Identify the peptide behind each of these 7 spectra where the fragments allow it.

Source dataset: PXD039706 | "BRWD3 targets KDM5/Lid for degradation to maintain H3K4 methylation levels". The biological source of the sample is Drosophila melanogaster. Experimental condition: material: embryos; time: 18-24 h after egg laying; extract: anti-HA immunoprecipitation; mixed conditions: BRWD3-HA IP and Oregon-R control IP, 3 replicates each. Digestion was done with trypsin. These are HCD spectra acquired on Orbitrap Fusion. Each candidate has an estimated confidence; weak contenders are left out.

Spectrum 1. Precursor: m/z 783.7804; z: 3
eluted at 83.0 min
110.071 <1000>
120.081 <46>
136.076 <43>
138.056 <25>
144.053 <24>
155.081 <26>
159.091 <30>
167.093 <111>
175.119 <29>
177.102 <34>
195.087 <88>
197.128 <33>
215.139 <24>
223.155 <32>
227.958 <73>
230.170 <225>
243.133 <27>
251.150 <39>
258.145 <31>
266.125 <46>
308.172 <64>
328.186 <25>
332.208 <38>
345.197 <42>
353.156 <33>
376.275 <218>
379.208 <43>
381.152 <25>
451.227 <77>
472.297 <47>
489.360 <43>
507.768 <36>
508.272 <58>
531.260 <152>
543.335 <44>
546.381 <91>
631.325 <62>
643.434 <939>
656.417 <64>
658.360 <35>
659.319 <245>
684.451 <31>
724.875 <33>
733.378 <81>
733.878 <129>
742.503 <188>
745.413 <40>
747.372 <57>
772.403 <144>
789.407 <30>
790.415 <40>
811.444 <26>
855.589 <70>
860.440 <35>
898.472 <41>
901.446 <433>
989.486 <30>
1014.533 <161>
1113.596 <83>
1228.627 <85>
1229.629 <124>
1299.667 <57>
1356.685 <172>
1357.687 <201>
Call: (tmt)-DADGALELVDAGHLVPGLK(tmt) isolated at M+1 [0.99]
From protein: tRNA (cytosine(34)-C(5))-methyltransferase (Nsun2, Q9W4M9)
Taxon: Drosophila melanogaster
Fragment matches:
110.071 <1000> (Imm-H)
120.081 <46> (n/a)
136.076 <43> (n/a)
138.056 <25> (n/a)
144.053 <24> (n/a)
155.081 <26> (int PG)
159.091 <30> (n/a)
167.093 <111> (int GH-CO)
175.119 <29> (n/a)
177.102 <34> (n/a)
195.087 <88> (int GH)
197.128 <33> (int VP)
215.139 <24> (int LE-CO)
223.155 <32> (int HL-CO)
227.958 <73> (n/a)
230.170 <225> (tag ion)
243.133 <27> (int LE)
251.150 <39> (int HL)
258.145 <31> (n/a)
266.125 <46> (int AGH)
308.172 <64> (int GHL)
328.186 <25> (int LVD)
332.208 <38> (n/a)
345.197 <42> (b1)
353.156 <33> (n/a)
376.275 <218> (y1)
379.208 <43> (int AGHL)
381.152 <25> (int DAGH)
451.227 <77> (n/a)
472.297 <47> (n/a)
489.360 <43> (y2)
507.768 <36> (n/a)
508.272 <58> (n/a)
531.260 <152> (b3)
543.335 <44> (n/a)
546.381 <91> (y3)
631.325 <62> (a5)
643.434 <939> (y4)
656.417 <64> (n/a)
658.360 <35> (n/a)
659.319 <245> (b5)
684.451 <31> (n/a)
724.875 <33> (n/a)
733.378 <81> (n/a)
733.878 <129> (n/a)
742.503 <188> (y5)
745.413 <40> (n/a)
747.372 <57> (b13++)
772.403 <144> (b6)
789.407 <30> (n/a)
790.415 <40> (n/a)
811.444 <26> (n/a)
855.589 <70> (y6)
860.440 <35> (n/a)
898.472 <41> (n/a)
901.446 <433> (b7)
989.486 <30> (n/a)
1014.533 <161> (b8)
1113.596 <83> (b9)
1228.627 <85> (b10)
1229.629 <124> (b10 M+1)
1299.667 <57> (b11)
1356.685 <172> (b12)
1357.687 <201> (b12 M+1)

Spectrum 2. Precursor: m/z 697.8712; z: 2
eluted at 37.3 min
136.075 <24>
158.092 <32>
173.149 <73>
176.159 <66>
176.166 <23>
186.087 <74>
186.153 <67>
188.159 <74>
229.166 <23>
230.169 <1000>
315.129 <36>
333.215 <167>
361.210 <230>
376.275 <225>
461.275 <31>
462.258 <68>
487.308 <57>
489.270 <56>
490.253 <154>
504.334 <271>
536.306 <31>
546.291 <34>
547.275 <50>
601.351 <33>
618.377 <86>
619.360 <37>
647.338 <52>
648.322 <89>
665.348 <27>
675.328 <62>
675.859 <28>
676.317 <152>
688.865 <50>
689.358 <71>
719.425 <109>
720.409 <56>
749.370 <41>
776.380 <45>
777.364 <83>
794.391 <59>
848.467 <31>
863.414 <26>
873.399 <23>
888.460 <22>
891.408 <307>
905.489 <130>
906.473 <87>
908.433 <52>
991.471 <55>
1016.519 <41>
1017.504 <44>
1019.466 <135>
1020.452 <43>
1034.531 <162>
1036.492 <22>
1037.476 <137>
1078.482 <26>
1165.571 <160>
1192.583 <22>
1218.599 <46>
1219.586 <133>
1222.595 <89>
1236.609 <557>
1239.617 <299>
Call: (tmt)-MQ(deam)GETNQK(tmt) [0.90]
Fragment matches:
136.075 <24> (n/a)
158.092 <32> (n/a)
173.149 <73> (n/a)
176.159 <66> (n/a)
176.166 <23> (n/a)
186.087 <74> (n/a)
186.153 <67> (n/a)
188.159 <74> (n/a)
229.166 <23> (n/a)
230.169 <1000> (tag ion)
315.129 <36> (n/a)
333.215 <167> (a1)
361.210 <230> (b1)
376.275 <225> (y1)
461.275 <31> (n/a)
462.258 <68> (a2)
487.308 <57> (y2-NH3)
489.270 <56> (n/a)
490.253 <154> (b2)
504.334 <271> (y2)
536.306 <31> (n/a)
546.291 <34> (n/a)
547.275 <50> (b3)
601.351 <33> (y3-NH3)
618.377 <86> (y3)
619.360 <37> (n/a)
647.338 <52> (n/a)
648.322 <89> (a4)
665.348 <27> (n/a)
675.328 <62> (n/a)
675.859 <28> (n/a)
676.317 <152> (b4)
688.865 <50> (prec-H2O++)
689.358 <71> (prec-NH3++)
719.425 <109> (y4)
720.409 <56> (n/a)
749.370 <41> (a5)
776.380 <45> (n/a)
777.364 <83> (b5)
794.391 <59> (n/a)
848.467 <31> (y5)
863.414 <26> (a6)
873.399 <23> (b6-H2O)
888.460 <22> (y6-NH3)
891.408 <307> (b6)
905.489 <130> (y6)
906.473 <87> (n/a)
908.433 <52> (n/a)
991.471 <55> (a7)
1016.519 <41> (y7-H2O)
1017.504 <44> (y7-NH3)
1019.466 <135> (b7)
1020.452 <43> (n/a)
1034.531 <162> (y7)
1036.492 <22> (n/a)
1037.476 <137> (n/a)
1078.482 <26> (n/a)
1165.571 <160> (n/a)
1192.583 <22> (n/a)
1218.599 <46> (n/a)
1219.586 <133> (n/a)
1222.595 <89> (n/a)
1236.609 <557> (n/a)
1239.617 <299> (n/a)

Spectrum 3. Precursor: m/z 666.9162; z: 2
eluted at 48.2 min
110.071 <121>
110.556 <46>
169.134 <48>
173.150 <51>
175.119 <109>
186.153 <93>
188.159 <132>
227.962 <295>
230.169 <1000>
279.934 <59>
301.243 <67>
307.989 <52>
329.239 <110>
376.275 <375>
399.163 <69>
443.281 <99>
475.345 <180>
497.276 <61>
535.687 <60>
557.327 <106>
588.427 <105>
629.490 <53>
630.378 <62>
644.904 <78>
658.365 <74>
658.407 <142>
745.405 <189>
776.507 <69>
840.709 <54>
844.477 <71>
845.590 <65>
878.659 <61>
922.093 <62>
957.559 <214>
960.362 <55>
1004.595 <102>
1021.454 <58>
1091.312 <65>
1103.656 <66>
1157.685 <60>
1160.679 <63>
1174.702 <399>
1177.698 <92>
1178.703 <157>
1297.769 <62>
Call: (tmt)-VNNTSIVK(tmt) [0.99]
From protein: GM14349p (anon-WO0153538.36, Q9VAC1)
Taxon: Drosophila melanogaster
Termini: one end was not made by the enzyme
Fragment matches:
110.071 <121> (n/a)
110.556 <46> (n/a)
169.134 <48> (n/a)
173.150 <51> (n/a)
175.119 <109> (n/a)
186.153 <93> (n/a)
188.159 <132> (n/a)
227.962 <295> (n/a)
230.169 <1000> (tag ion)
279.934 <59> (n/a)
301.243 <67> (a1)
307.989 <52> (n/a)
329.239 <110> (b1)
376.275 <375> (y1)
399.163 <69> (n/a)
443.281 <99> (b2)
475.345 <180> (y2)
497.276 <61> (n/a)
535.687 <60> (n/a)
557.327 <106> (b3)
588.427 <105> (y3)
629.490 <53> (n/a)
630.378 <62> (n/a)
644.904 <78> (n/a)
658.365 <74> (n/a)
658.407 <142> (prec-NH3++)
745.405 <189> (b5)
776.507 <69> (y5)
840.709 <54> (n/a)
844.477 <71> (n/a)
845.590 <65> (n/a)
878.659 <61> (n/a)
922.093 <62> (n/a)
957.559 <214> (b7)
960.362 <55> (n/a)
1004.595 <102> (y7)
1021.454 <58> (n/a)
1091.312 <65> (n/a)
1103.656 <66> (n/a)
1157.685 <60> (n/a)
1160.679 <63> (n/a)
1174.702 <399> (n/a)
1177.698 <92> (n/a)
1178.703 <157> (n/a)
1297.769 <62> (n/a)

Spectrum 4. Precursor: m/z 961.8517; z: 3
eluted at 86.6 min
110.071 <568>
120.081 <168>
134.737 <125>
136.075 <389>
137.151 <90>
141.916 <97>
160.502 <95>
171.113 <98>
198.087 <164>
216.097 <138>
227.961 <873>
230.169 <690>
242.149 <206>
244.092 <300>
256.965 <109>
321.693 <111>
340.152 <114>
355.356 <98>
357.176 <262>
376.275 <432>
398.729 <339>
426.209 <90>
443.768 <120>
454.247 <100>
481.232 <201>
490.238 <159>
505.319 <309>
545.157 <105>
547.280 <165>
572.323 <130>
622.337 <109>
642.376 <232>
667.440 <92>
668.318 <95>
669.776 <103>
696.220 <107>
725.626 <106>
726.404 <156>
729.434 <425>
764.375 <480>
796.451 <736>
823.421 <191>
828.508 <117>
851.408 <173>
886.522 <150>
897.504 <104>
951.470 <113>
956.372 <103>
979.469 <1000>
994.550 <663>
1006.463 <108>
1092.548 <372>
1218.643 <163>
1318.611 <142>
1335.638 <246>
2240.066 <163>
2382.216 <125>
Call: (tmt)-QFSGDSQIQDLIDVIPTPGHEK(tmt) isolated at M+1 [0.99]
From protein: Probable Ufm1-specific protease 2 (Ufsp2, Q9VUR0)
Taxon: Drosophila melanogaster
Fragment matches:
110.071 <568> (Imm-H)
120.081 <168> (Imm-F)
134.737 <125> (n/a)
136.075 <389> (n/a)
137.151 <90> (n/a)
141.916 <97> (n/a)
160.502 <95> (n/a)
171.113 <98> (n/a)
198.087 <164> (int SQ-H2O)
216.097 <138> (int SQ)
227.961 <873> (n/a)
230.169 <690> (tag ion)
242.149 <206> (int QI)
244.092 <300> (int QD)
256.965 <109> (n/a)
321.693 <111> (y3++)
340.152 <114> (n/a)
355.356 <98> (n/a)
357.176 <262> (int IQD)
376.275 <432> (y1)
398.729 <339> (y5++)
426.209 <90> (n/a)
443.768 <120> (n/a)
454.247 <100> (n/a)
481.232 <201> (n/a)
490.238 <159> (int PTPGH)
505.319 <309> (y2)
545.157 <105> (n/a)
547.280 <165> (n/a)
572.323 <130> (n/a)
622.337 <109> (n/a)
642.376 <232> (y3)
667.440 <92> (n/a)
668.318 <95> (n/a)
669.776 <103> (n/a)
696.220 <107> (n/a)
725.626 <106> (n/a)
726.404 <156> (n/a)
729.434 <425> (n/a)
764.375 <480> (b5)
796.451 <736> (y5)
823.421 <191> (n/a)
828.508 <117> (n/a)
851.408 <173> (b6)
886.522 <150> (n/a)
897.504 <104> (y6)
951.470 <113> (a7)
956.372 <103> (n/a)
979.469 <1000> (b7)
994.550 <663> (y7)
1006.463 <108> (n/a)
1092.548 <372> (b8)
1218.643 <163> (n/a)
1318.611 <142> (b10-NH3)
1335.638 <246> (b10)
2240.066 <163> (n/a)
2382.216 <125> (n/a)

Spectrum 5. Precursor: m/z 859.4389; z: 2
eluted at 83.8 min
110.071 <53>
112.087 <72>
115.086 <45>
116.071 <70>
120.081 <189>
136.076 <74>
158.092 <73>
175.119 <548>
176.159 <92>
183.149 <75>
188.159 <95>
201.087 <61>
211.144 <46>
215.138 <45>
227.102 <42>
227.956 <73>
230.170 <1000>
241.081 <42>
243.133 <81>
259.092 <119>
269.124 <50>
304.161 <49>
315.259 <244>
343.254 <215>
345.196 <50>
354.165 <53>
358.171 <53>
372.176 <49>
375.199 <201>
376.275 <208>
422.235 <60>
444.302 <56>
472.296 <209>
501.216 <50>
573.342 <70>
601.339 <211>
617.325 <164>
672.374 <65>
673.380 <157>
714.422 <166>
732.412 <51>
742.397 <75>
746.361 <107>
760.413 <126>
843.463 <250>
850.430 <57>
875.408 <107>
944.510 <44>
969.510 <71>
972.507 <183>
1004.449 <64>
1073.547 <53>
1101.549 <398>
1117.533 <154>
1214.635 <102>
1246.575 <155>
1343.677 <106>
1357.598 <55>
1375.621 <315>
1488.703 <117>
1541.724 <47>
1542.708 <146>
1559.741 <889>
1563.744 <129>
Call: (tmt)-IEELEEEVE(me)AER [0.75] or something unlisted [0.25]
Fragment matches:
110.071 <53> (n/a)
112.087 <72> (Imm-R-NH3)
115.086 <45> (n/a)
116.071 <70> (n/a)
120.081 <189> (n/a)
136.076 <74> (n/a)
158.092 <73> (y1-NH3)
175.119 <548> (y1)
176.159 <92> (n/a)
183.149 <75> (n/a)
188.159 <95> (n/a)
201.087 <61> (int AE)
211.144 <46> (n/a)
215.138 <45> (int EL-CO)
227.102 <42> (n/a)
227.956 <73> (n/a)
230.170 <1000> (tag ion)
241.081 <42> (int EE-H2O)
243.133 <81> (int EL)
259.092 <119> (int EE)
269.124 <50> (n/a)
304.161 <49> (y2)
315.259 <244> (a1)
343.254 <215> (b1)
345.196 <50> (n/a)
354.165 <53> (int EEL-H2O)
358.171 <53> (y3-NH3)
372.176 <49> (int EEL)
375.199 <201> (y3)
376.275 <208> (n/a)
422.235 <60> (n/a)
444.302 <56> (a2)
472.296 <209> (b2)
501.216 <50> (int EELE)
573.342 <70> (a3)
601.339 <211> (b3)
617.325 <164> (y5)
672.374 <65> (n/a)
673.380 <157> (n/a)
714.422 <166> (b4)
732.412 <51> (n/a)
742.397 <75> (n/a)
746.361 <107> (y6)
760.413 <126> (n/a)
843.463 <250> (b5)
850.430 <57> (prec-H2O++)
875.408 <107> (y7)
944.510 <44> (a6)
969.510 <71> (n/a)
972.507 <183> (b6)
1004.449 <64> (y8)
1073.547 <53> (a7)
1101.549 <398> (b7)
1117.533 <154> (y9)
1214.635 <102> (n/a)
1246.575 <155> (y10)
1343.677 <106> (b9)
1357.598 <55> (y11-H2O)
1375.621 <315> (y11)
1488.703 <117> (n/a)
1541.724 <47> (n/a)
1542.708 <146> (n/a)
1559.741 <889> (n/a)
1563.744 <129> (n/a)

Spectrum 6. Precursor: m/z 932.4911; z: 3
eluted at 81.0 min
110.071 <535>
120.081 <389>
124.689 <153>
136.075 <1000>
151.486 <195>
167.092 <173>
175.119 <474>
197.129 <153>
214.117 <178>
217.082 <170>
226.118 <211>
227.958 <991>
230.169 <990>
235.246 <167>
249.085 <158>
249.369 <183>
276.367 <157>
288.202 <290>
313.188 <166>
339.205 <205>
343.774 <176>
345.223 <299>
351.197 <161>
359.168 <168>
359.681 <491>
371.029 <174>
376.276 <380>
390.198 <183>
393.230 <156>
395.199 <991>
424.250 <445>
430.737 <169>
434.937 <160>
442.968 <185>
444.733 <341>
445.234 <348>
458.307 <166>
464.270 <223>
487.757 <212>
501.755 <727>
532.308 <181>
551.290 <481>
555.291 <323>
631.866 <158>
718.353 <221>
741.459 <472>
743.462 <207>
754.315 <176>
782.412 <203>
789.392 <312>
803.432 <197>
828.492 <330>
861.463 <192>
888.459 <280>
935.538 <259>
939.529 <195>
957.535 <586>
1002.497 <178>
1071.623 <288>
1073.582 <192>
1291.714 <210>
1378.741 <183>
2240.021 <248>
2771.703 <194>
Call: (tmt)-GHMYAVNVLDSSGYIESPSVILGR isolated at M+2 [0.99]
From protein: SD01848p (CPT2, Q8MQY1)
Taxon: Drosophila melanogaster
Fragment matches:
110.071 <535> (Imm-H)
120.081 <389> (n/a)
124.689 <153> (n/a)
136.075 <1000> (Imm-Y)
151.486 <195> (n/a)
167.092 <173> (n/a)
175.119 <474> (y1)
197.129 <153> (n/a)
214.117 <178> (int VN)
217.082 <170> (int ES)
226.118 <211> (n/a)
227.958 <991> (n/a)
230.169 <990> (tag ion)
235.246 <167> (n/a)
249.085 <158> (n/a)
249.369 <183> (n/a)
276.367 <157> (n/a)
288.202 <290> (n/a)
313.188 <166> (int VNV)
339.205 <205> (n/a)
343.774 <176> (n/a)
345.223 <299> (y3)
351.197 <161> (n/a)
359.168 <168> (n/a)
359.681 <491> (b4++)
371.029 <174> (n/a)
376.276 <380> (n/a)
390.198 <183> (n/a)
393.230 <156> (n/a)
395.199 <991> (b5++)
424.250 <445> (b2)
430.737 <169> (n/a)
434.937 <160> (n/a)
442.968 <185> (n/a)
444.733 <341> (b6++)
445.234 <348> (b6++ M+1)
458.307 <166> (y4)
464.270 <223> (n/a)
487.757 <212> (n/a)
501.755 <727> (b7++)
532.308 <181> (n/a)
551.290 <481> (b8++)
555.291 <323> (b3)
631.866 <158> (n/a)
718.353 <221> (b4)
741.459 <472> (y7)
743.462 <207> (n/a)
754.315 <176> (n/a)
782.412 <203> (n/a)
789.392 <312> (b5)
803.432 <197> (n/a)
828.492 <330> (y8)
861.463 <192> (n/a)
888.459 <280> (b6)
935.538 <259> (n/a)
939.529 <195> (y9-H2O)
957.535 <586> (y9)
1002.497 <178> (b7)
1071.623 <288> (n/a)
1073.582 <192> (n/a)
1291.714 <210> (n/a)
1378.741 <183> (n/a)
2240.021 <248> (n/a)
2771.703 <194> (n/a)

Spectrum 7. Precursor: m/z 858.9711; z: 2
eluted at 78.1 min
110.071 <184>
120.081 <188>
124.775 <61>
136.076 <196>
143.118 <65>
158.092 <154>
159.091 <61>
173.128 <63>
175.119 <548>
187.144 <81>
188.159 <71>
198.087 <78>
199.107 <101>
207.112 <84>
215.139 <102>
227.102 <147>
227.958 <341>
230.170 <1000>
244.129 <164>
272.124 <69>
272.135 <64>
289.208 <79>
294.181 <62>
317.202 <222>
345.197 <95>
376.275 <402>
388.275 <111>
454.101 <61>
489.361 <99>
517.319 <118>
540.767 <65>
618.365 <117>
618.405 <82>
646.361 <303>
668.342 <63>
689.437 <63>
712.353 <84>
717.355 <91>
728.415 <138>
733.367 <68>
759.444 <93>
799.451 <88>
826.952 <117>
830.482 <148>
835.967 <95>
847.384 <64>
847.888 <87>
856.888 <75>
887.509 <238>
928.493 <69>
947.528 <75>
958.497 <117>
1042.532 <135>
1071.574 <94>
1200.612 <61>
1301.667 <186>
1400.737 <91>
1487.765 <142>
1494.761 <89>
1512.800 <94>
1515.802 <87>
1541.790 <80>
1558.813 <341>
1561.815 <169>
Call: (tmt)-SVTELAGIGET(fo)LGGR [0.85] or something unlisted [0.15]
From protein: Barrier-to-autointegration factor (baf, Q9VLU0)
Taxon: Drosophila melanogaster
Fragment matches:
110.071 <184> (n/a)
120.081 <188> (n/a)
124.775 <61> (n/a)
136.076 <196> (n/a)
143.118 <65> (n/a)
158.092 <154> (y1-NH3)
159.091 <61> (n/a)
173.128 <63> (n/a)
175.119 <548> (y1)
187.144 <81> (n/a)
188.159 <71> (n/a)
198.087 <78> (n/a)
199.107 <101> (n/a)
207.112 <84> (n/a)
215.139 <102> (n/a)
227.102 <147> (n/a)
227.958 <341> (n/a)
230.170 <1000> (tag ion)
244.129 <164> (n/a)
272.124 <69> (n/a)
272.135 <64> (y3-NH3)
289.208 <79> (a1)
294.181 <62> (n/a)
317.202 <222> (b1)
345.197 <95> (n/a)
376.275 <402> (n/a)
388.275 <111> (a2)
454.101 <61> (n/a)
489.361 <99> (n/a)
517.319 <118> (b3)
540.767 <65> (n/a)
618.365 <117> (a4)
618.405 <82> (n/a)
646.361 <303> (b4)
668.342 <63> (n/a)
689.437 <63> (n/a)
712.353 <84> (n/a)
717.355 <91> (y7)
728.415 <138> (n/a)
733.367 <68> (n/a)
759.444 <93> (b5)
799.451 <88> (n/a)
826.952 <117> (n/a)
830.482 <148> (b6)
835.967 <95> (n/a)
847.384 <64> (n/a)
847.888 <87> (n/a)
856.888 <75> (n/a)
887.509 <238> (b7)
928.493 <69> (n/a)
947.528 <75> (n/a)
958.497 <117> (y10)
1042.532 <135> (n/a)
1071.574 <94> (y11)
1200.612 <61> (y12)
1301.667 <186> (y13)
1400.737 <91> (y14)
1487.765 <142> (n/a)
1494.761 <89> (n/a)
1512.800 <94> (n/a)
1515.802 <87> (n/a)
1541.790 <80> (n/a)
1558.813 <341> (n/a)
1561.815 <169> (n/a)